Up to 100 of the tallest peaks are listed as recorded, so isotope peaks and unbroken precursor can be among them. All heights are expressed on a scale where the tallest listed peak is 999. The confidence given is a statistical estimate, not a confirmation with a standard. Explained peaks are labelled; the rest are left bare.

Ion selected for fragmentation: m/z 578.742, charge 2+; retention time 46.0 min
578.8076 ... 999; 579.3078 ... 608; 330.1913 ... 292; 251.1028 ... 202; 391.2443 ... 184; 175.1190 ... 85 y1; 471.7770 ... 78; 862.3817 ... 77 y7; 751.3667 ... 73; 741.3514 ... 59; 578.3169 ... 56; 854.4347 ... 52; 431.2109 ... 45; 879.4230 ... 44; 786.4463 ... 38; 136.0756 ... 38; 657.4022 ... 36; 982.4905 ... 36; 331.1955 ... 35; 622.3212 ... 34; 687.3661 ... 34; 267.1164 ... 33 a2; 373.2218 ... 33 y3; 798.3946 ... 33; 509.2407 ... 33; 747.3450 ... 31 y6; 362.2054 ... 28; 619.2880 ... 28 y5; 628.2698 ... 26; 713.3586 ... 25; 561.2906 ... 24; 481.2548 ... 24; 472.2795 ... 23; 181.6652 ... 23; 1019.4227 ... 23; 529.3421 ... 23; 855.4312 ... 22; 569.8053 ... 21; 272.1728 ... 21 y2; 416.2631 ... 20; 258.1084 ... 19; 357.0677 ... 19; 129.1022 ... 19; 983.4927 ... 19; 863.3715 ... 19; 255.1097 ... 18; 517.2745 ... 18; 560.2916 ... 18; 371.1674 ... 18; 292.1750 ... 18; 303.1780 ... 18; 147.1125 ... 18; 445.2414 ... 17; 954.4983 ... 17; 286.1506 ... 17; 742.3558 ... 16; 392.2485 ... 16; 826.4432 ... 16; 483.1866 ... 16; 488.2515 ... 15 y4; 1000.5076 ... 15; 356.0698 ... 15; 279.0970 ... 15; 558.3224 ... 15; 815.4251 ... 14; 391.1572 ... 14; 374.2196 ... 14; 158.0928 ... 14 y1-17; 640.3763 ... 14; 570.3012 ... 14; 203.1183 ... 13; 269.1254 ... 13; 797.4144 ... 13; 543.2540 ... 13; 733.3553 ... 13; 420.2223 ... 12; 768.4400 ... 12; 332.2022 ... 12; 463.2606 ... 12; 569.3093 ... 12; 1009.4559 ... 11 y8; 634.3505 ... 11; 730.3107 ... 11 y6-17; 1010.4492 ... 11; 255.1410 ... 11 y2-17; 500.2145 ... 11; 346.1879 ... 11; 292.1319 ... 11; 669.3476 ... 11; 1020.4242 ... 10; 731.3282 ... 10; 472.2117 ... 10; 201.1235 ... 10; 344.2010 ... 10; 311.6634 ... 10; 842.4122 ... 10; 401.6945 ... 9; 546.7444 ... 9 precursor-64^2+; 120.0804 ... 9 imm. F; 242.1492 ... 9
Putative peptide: M(+15.99)FDQMDTPR (confidence 0.90)
Calculated mass: 1155.4689 Da; Explained intensity: 9%; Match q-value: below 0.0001; Precursor neutral mass: 1155.469 Da
Probably co-isolated: DYQELM(+15.99)NTK [z=2] - y1 at 147.1125, b2 at 279.0970, y3 at 362.2054, y4 at 509.2407, y6 at 751.3667, y7 at 879.4230

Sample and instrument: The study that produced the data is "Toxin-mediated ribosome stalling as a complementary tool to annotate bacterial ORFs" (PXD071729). The analysed material came from Mycobacterium tuberculosis H37Rv. Proteolytic enzyme: trypsin. Instrument for these spectra: Orbitrap Eclipse.